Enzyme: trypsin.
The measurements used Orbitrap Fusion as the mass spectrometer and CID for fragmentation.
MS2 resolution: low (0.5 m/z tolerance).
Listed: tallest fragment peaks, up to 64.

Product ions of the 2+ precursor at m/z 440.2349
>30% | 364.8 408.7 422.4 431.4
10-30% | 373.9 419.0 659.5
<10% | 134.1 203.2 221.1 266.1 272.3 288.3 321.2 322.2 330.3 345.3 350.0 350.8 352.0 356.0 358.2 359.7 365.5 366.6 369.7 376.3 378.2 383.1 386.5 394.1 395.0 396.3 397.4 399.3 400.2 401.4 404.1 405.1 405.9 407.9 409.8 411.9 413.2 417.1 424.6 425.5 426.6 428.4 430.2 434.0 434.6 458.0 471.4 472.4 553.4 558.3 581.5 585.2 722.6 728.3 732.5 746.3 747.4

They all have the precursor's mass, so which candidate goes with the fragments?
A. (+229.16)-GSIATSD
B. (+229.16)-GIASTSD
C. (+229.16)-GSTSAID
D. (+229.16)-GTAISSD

B, which is (+229.16)-GIASTSD.

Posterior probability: 95%
Ion assignments: 221.1 -> y(2), 322.2 -> y(3), 400.2 -> b(2), 431.4 -> prec-H2O^2, 471.4 -> b(3), 472.4 -> b(3) iso1, 558.3 -> b(4), 659.5 -> b(5), 746.3 -> b(6), 747.4 -> b(6) iso1